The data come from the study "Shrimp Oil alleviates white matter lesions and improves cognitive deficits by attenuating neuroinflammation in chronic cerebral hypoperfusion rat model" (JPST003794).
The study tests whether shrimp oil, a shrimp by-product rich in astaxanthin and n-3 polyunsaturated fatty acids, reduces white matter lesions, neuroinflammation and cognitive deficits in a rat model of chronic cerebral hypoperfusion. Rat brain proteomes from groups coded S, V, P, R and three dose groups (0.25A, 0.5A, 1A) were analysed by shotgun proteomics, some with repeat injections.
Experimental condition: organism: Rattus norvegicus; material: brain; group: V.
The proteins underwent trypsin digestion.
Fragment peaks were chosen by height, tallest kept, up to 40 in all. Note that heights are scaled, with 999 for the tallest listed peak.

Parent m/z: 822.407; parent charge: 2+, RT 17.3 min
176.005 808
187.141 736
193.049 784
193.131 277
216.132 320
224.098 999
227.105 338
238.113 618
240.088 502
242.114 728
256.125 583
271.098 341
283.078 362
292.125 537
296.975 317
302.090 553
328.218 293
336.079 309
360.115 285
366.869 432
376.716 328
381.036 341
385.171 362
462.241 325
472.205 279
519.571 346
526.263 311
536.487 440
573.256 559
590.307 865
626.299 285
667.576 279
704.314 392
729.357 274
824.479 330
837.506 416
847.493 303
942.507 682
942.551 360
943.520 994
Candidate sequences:
1. [+42.0106]-SGPTTDTPAAIQIC[+71.0371]R: 90%
Peak annotations:
462.241	y3
590.307	y4
942.507	y8
385.171	b4
256.125	a3